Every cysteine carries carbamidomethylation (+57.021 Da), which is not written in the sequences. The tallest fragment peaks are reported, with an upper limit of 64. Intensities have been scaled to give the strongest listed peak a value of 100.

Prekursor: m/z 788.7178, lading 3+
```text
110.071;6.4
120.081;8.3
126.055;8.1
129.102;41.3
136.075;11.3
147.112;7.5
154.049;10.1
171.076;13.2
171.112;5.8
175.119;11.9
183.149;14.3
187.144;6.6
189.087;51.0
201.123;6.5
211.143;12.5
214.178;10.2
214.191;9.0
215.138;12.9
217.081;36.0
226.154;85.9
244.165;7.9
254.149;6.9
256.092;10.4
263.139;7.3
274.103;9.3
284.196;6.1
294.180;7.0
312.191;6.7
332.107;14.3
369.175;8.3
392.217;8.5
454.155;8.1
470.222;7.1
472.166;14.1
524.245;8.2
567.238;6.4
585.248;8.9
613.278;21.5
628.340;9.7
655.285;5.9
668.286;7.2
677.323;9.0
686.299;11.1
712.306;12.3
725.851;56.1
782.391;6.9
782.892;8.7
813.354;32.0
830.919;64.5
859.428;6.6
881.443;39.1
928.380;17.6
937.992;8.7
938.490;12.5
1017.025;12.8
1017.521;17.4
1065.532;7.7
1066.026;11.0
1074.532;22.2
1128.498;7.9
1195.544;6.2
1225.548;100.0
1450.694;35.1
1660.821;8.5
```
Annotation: imm. F (120.081), y1 (175.119), internal PL-CO (183.149), internal TL-CO (187.144), a2 (189.087), internal SI (201.123), internal PL (211.143), internal TL (215.138), b2 (217.081), internal PK (226.154), internal DGT-H2O (256.092), internal DGT (274.103), internal LTP-H2O (294.180), internal LTP (312.191), b3 (332.107), b5-H2O (472.166), b6-H2O (585.248), y11^2 (613.278), y5 (655.285), y12^2 (677.323), b7-H2O (686.299), y6 (712.306), y13^2 (725.851), y14^2 (782.391), y14^2 isotope (782.892), y7 (813.354), y15^2 (830.919), y16^2 (881.443), y8 (928.380), y17^2 (937.992), y17^2 isotope (938.490), y19^2 (1017.025), y19^2 isotope (1017.521), y20-H2O^2 (1065.532), y20-NH3^2 (1066.026), y20^2 (1074.532), y10 (1128.498), y11 (1225.548), y13 (1450.694), y15 (1660.821)
Proposed sequence: SEDGTLTPLPKPSIDTGM[Oxidation]GFER
Confidence: weak, 50%
Runners-up: SEDGTLTPLPKPSIDTGMGYER (very weak, 35%)
More than one sequence is compatible with the scan.

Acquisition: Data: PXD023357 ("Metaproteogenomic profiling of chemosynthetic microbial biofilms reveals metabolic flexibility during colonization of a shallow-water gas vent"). Sample conditions: organism: microbial mat metagenome (Epsilon- and Gammaproteobacteria); material: filamentous microbial biofilm; setting: shallow-water marine gas vent, about 3 m depth; extract: total protein, Laemmli buffer and urea, in-gel trypsin digest; method: label-free nanoLC-MS/MS, C18, Q Exactive HF, data-dependent acquisition. The proteins had been digested by trypsin.